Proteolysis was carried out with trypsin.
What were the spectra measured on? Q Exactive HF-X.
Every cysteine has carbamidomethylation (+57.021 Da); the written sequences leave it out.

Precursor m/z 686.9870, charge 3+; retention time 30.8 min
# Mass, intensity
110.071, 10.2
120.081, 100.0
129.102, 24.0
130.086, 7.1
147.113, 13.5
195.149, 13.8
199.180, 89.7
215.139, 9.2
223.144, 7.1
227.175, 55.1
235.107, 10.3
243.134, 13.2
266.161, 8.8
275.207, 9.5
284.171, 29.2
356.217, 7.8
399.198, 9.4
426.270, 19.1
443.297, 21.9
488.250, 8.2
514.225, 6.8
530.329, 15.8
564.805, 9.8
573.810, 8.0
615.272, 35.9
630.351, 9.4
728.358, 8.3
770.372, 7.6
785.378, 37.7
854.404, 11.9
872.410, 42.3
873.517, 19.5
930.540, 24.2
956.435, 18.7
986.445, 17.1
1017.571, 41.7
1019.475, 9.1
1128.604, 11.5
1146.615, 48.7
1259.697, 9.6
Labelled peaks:
  147.113 y1 +K
  284.171 y2 +H
  399.198 y3 +D
  514.225 y4 +D
  615.272 y5 +T
  728.358 y6 +I
  785.378 y7 +G
  872.410 y8 +S
  1019.475 y9 +F
  129.102 y1-H2O
  130.086 y1-NH3
  266.161 y2-H2O
  110.071 imm H
  120.081 imm F
Likeliest peptide: K(hex)IFTSDADFSGITDDHK
Reliability: highly likely, 85%
Precursor error: -1.8 ppm | Backbone bonds with an ion: 9 of 16 | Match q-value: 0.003 | Neutral mass: 2057.939 Da | Order taken from the database: K1-D8